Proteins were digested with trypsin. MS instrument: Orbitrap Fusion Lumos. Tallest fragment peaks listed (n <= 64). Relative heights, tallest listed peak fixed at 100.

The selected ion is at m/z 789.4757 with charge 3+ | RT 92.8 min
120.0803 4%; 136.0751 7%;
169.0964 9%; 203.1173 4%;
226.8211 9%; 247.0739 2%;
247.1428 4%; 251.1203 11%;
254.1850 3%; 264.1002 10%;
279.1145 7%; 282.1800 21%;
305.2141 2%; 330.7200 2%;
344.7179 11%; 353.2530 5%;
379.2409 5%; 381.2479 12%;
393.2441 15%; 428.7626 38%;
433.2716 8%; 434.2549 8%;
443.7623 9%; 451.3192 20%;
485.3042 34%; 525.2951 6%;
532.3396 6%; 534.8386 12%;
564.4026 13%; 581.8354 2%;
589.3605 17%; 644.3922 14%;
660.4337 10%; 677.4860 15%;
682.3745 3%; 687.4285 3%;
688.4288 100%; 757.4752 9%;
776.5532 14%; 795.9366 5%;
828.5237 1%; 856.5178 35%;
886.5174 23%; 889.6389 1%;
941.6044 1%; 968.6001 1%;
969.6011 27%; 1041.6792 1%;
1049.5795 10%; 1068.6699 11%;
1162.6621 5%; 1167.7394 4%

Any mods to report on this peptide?
Modified: yes (a TMTpro tag on the N-terminus and a TMTpro tag on K15).

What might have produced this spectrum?
[+304.2071]-EPIIEYLNSNIVLLK[+304.2071] (very strong, 99%)

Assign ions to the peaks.
451.3192 y1+, 564.4026 y2+, 677.4860 y3+, 776.5532 y4+, 889.6389 y5+, 434.2549 b1+, 644.3922 b3+, 757.4752 b4+, 886.5174 b5+, 1049.5795 b6+, 1162.6621 b7+, 136.0751 Imm-Y, 305.2141 cleaved tag

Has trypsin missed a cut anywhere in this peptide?
Missed cleavages: none.